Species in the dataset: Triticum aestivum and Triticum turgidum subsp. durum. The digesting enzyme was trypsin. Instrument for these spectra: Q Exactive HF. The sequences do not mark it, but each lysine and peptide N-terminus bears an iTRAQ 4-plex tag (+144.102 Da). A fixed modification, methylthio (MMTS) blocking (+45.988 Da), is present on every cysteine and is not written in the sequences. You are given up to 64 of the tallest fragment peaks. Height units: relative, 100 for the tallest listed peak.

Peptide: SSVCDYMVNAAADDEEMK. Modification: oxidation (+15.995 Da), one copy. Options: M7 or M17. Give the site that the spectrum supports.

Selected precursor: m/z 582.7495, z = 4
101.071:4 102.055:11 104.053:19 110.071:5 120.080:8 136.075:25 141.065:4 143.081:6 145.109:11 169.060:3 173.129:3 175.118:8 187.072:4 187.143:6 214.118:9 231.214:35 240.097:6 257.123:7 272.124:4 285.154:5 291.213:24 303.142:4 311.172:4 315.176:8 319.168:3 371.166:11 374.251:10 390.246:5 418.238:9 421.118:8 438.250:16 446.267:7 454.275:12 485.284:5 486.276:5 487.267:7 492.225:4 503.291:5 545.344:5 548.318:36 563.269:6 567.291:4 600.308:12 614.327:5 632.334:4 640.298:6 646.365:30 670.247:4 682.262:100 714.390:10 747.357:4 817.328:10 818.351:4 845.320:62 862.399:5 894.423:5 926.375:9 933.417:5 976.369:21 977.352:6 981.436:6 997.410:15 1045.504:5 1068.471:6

The modified site is M17, giving SSVCDYMVNAAADDEEM(ox)K. Localization to M17 is in line with y2 at 438.250, b7 at 976.369 and y7 at 997.410; localization to M7 is not.

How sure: 0.99
Fragment annotation:
- 291.213: y1
- 438.250: y2
- 567.291: y3
- 926.375: y6
- 997.410: y7
- 1068.471: y8
- 319.168: b2
- 418.238: b3
- 682.262: b5
- 845.320: b6
- 976.369: b7
- 374.251: y2-CH4SO
- 503.291: y3-CH4SO
- 632.334: y4-CH4SO
- 747.357: y5-CH4SO
- 933.417: y7-CH4SO
- 390.246: a3
- 817.328: a6
- 143.081: int(AA)
- 187.072: int(AD)
- 214.118: int(VN)
- 257.123: int(NAA)
- 285.154: int(VNA)
- 102.055: imm E
- 104.053: imm M
- 136.075: imm Y
- 145.109: cleaved tag